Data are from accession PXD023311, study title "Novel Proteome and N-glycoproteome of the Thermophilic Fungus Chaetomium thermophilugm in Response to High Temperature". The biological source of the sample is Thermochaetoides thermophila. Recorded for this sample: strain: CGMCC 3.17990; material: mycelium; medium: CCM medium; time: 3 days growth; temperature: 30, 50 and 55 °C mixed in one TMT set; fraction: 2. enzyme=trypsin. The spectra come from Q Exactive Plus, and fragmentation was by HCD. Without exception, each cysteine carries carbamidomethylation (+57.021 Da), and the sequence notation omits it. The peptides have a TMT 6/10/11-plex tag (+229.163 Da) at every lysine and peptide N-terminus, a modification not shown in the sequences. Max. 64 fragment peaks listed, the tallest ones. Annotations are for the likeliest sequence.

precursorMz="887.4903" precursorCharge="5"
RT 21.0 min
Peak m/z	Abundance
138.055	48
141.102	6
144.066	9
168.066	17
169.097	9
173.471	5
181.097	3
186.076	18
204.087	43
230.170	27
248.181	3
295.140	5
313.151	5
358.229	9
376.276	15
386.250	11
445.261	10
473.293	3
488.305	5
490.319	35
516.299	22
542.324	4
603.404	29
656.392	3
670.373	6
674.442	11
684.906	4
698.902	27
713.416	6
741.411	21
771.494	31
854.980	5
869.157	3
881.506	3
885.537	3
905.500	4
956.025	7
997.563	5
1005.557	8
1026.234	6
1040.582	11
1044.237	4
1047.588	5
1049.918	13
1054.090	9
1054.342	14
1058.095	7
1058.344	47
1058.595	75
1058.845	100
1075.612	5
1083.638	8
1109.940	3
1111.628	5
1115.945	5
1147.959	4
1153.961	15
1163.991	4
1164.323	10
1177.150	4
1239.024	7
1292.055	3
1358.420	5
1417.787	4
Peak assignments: 376.276 -> y1, 490.319 -> y2, 603.404 -> y3, 674.442 -> y4, 771.494 -> y5, 386.250 -> y5^2, 885.537 -> y6, 1083.638 -> y8, 542.324 -> y8^2, 1075.612 -> y19^2, 1417.787 -> y26^2, 1163.991 -> y31^3, 1239.024 -> y34^3, 358.229 -> b1, 445.261 -> b2, 516.299 -> b3, 670.373 -> b5, 741.411 -> b6, 698.902 -> b11^2, 854.980 -> b14^2, 905.500 -> b15^2, 956.025 -> b16^2, 1005.557 -> b17^2, 869.157 -> b23^3, 1026.234 -> b28^3, 1049.918 -> b29^3, 1115.945 -> b31^3, 1153.961 -> b32^3, 473.293 -> y2-NH3, 488.305 -> a3, 713.416 -> a6, 138.055 -> oxonium HexNAc fragment, 144.066 -> oxonium HexNAc fragment, 168.066 -> oxonium HexNAc-2H2O, 186.076 -> oxonium HexNAc-H2O, 204.087 -> oxonium HexNAc, 1058.344 -> Y0^4, 141.102 -> int AP-CO, 169.097 -> int AP, 295.140 -> int PSQ-H2O, 313.151 -> int PSQ, 656.392 -> int PGSGK, 230.170 -> tag ion, 1058.595 -> Y0^4+i, 1058.845 -> Y0^4+2i, 1164.323 -> y31^3+i
Shortlist: {"QSAPGAPGSGKPSQTTVAPIGTRPSVTSAPTNPALNK with O-linked sugar of composition HexNAc1 (+203.079 Da); the site is not settled": "90%"}
Precursor neutral mass: 4432.415 Da